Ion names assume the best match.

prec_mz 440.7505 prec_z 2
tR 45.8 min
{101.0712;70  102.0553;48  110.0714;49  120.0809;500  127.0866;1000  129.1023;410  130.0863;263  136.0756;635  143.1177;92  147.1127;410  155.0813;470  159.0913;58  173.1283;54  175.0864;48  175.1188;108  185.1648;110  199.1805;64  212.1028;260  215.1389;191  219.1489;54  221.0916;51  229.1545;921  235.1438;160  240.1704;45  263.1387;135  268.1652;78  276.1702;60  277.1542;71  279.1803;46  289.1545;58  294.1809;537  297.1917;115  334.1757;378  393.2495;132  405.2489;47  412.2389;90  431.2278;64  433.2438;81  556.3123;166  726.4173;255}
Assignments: y1+ +K 147.1127, y2+ +F 294.1809, y3+ +V 393.2495, y4+ +Y 556.3123, y6+ +GI 726.4173, y7++ +P 412.2389, b2+ +GP 155.0813, b3+ +G 212.1028, y1-H2O+ 129.1023, y1-NH3+ 130.0863, y2-H2O+ 276.1702, y2-NH3+ 277.1542, a2+ 127.0866, YV-CO internal 235.1438, YV internal 263.1387, PGI internal 268.1652, GIY internal 334.1757, PGIY internal 431.2278, GIYV internal 433.2438, F immonium 120.0809, Y immonium 136.0756
Hits:
1. GPGIYVFK	0.99
PTMs: none | Elemental formula: C44H65N9O10 | Precursor mass error: +1.1 ppm | Intensity explained: 73% | Bonds covered: 7 of 7 | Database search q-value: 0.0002 | From protein: Uncharacterized AAA domain-containing protein ycf46 (Synpcc7942_0417, Q31R70) | Neutral mass: 879.486 Da

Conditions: Origin (species): Synechococcus elongatus PCC 7942 = FACHB-805. Experimental condition: strain: PCC 7942; material: isolated thylakoid membranes; genotype: wild type; medium: BG11; treatment: growth light (40 µmol photons m-2 s-1); time: 14 days. Proteins were cut into peptides with trypsin. Instrument | Q Exactive.